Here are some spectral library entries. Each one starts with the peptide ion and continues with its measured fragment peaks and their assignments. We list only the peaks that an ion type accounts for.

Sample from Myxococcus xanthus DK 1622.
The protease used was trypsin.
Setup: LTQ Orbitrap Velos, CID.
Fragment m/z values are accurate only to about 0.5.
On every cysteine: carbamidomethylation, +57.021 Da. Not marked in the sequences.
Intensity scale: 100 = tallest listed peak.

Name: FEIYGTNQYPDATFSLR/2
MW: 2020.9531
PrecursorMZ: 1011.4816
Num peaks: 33
375.41 5 y3
390.38 5 b3
522.58 11 y4
553.53 3 b4
623.40 6 y5
693.49 7 b6-H2O
694.46 9 y6
807.48 4 b7-H2O
825.58 4 b7
873.62 7 y15++
906.58 100 y8
907.53 23 y8 iso1
935.52 6 b8-H2O
936.57 12 b8-NH3
953.70 8 b8
1069.65 37 y9
1070.65 14 y9 iso1
1098.56 10 b9-H2O
1099.57 14 b9-NH3
1100.56 5 b9-NH3 iso1
1116.70 26 b9
1117.86 9 b9 iso1
1197.73 11 y10
1311.89 19 y11
1312.96 7 y11 iso1
1328.92 3 b11
1399.86 3 b12
1412.86 7 y12
1413.79 5 y12 iso1
1469.91 27 y13
1471.02 10 y13 iso1
1632.84 4 y14
1848.19 3 b16
Probability correct: 0.99

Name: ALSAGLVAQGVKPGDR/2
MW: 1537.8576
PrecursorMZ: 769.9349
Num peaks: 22
382.20 15 b5-H2O
444.21 100 y4
445.20 19 y4 iso1
495.21 27 b6-H2O
496.24 33 b6-NH3
572.36 60 y5
612.36 23 b7
634.52 19 y13++
654.28 23 y6-NH3
678.21 43 y14++
710.47 17 y7-H2O
725.39 41 y15-H2O++
728.41 47 y7
734.31 65 y15++
856.47 25 y8
927.55 67 y9
928.51 24 y9 iso1
967.55 26 b11
1026.57 42 y10
1027.72 20 y10 iso1
1364.73 28 b15
1365.75 15 b15 iso1
Probability correct: 0.99